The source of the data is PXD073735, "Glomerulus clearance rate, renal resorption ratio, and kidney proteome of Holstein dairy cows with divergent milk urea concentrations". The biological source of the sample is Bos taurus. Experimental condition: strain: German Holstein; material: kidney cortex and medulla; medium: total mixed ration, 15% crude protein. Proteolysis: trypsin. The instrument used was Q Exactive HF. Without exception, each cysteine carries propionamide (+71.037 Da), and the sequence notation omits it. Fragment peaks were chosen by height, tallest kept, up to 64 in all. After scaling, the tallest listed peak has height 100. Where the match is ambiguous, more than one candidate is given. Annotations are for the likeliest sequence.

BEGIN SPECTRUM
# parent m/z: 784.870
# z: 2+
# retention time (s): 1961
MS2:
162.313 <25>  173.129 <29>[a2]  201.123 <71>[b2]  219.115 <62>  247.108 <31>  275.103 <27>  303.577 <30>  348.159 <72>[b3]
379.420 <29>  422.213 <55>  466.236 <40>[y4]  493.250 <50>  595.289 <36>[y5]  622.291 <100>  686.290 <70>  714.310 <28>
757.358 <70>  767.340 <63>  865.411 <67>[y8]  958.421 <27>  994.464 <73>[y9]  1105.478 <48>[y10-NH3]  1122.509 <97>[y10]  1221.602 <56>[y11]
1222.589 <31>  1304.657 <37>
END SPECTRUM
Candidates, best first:
1. TVM[Oxidation]VQEGNVEGAYR (prob. 99%)
Elemental formula: C65H105N19O24S
Calculated mass: 1567.7301 Da
Explained intensity: 44%
Cleavages seen: 7 of 13
Taxon: Bos taurus
Precursor neutral mass: 1567.725 Da